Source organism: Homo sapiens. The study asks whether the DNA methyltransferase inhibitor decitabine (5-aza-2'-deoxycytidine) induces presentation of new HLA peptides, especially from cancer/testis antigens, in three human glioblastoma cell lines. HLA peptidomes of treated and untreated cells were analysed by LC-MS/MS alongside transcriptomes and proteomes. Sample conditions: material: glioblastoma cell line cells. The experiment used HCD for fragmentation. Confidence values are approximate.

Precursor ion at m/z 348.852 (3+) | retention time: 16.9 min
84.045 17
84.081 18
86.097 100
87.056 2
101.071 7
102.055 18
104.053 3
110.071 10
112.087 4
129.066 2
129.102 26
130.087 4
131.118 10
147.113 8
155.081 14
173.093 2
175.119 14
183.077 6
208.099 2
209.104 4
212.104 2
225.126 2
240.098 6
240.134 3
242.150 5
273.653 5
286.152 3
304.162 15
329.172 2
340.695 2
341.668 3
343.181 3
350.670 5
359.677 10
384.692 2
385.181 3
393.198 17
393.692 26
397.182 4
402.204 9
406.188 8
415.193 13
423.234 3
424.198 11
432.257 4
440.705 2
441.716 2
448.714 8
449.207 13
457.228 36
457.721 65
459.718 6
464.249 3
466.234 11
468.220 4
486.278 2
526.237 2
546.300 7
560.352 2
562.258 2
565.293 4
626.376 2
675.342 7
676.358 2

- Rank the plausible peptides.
  LQQENKER
Probability: 0.95

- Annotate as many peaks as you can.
  84.045 is Imm-E-H2O, 84.081 is Imm-K-NH3, 86.097 is Imm-L/I, 87.056 is Imm-N, 101.071 is Imm-Q, 102.055 is Imm-E, 112.087 is Imm-R-NH3, 175.119 is y1, 225.126 is b2-NH3, 242.150 is b2, 273.653 is y4++, 286.152 is y2-H2O, 304.162 is y2, 329.172 is y5-H2O++, 343.181 is precursor-NH3+++, 393.198 is y6-H2O++, 393.692 is y6-NH3++, 402.204 is y6++, 432.257 is y3, 457.228 is y7-H2O++, 457.721 is y7-NH3++, 466.234 is y7++, 546.300 is y4, 675.342 is y5

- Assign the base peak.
  m/z 86.097 is Imm-L/I: the immonium ion of leucine or isoleucine.

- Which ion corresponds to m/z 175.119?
  That peak, m/z 175.119, is y1: the last residue (R), charge 1+.